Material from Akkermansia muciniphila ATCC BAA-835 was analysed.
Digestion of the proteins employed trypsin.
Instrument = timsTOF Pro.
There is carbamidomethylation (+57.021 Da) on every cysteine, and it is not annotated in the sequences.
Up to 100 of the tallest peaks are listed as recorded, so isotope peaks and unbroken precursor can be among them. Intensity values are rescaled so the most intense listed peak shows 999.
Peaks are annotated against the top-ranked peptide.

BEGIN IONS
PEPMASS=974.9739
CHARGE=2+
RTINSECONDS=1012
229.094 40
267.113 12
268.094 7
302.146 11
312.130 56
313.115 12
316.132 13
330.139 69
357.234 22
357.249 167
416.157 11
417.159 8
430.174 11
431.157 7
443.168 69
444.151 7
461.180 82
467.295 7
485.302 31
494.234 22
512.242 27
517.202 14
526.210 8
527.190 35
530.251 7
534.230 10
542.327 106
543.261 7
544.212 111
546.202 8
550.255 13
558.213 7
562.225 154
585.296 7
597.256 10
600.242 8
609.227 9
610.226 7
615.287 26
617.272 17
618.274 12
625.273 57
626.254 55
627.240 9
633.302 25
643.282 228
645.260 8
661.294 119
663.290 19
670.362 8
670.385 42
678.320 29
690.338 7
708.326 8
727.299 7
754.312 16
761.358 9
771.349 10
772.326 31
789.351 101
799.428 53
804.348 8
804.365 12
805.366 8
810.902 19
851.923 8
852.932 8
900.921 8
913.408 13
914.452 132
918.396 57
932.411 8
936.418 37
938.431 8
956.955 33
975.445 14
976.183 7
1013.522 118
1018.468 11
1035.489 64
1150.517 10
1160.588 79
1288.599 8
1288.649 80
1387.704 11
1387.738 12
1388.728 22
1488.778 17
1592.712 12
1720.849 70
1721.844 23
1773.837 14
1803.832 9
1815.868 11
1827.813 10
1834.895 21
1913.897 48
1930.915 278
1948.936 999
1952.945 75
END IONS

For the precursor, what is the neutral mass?
Computed: 1947.933 Da. Method: (m/z − 1.00728) × 2.

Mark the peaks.
y3 = 357.249, y4 = 485.302, y5 = 542.327, y6 = 670.385, y7 = 799.428, y8 = 914.452, y9 = 1013.522, y10 = 1160.588, y11 = 1288.649, y12 = 1387.704, y15 = 1720.849, y16 = 1834.895, b2 = 229.094, b3 = 330.139, b4 = 461.180, b5 = 562.225, b6 = 661.294, b7 = 789.351, b8 = 936.418, b9 = 1035.489, b10 = 1150.517, y4-H2O = 467.295, y15-H2O 2+ = 851.923, b3-H2O = 312.130, b3-NH3 = 313.115, b4-H2O = 443.168, b4-NH3 = 444.151, b5-H2O = 544.212, b6-H2O = 643.282, b7-H2O = 771.349, b7-NH3 = 772.326, b9-NH3 = 1018.468, a3 = 302.146, a5 = 534.230, a6 = 633.302, a7 = 761.358, p = 1948.936, y15 iso1 = 1721.844

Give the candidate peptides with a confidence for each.
NNTMTVQFVDEQGQPIK
Confidence in the match: almost certain, 99%
Also possible: none in contention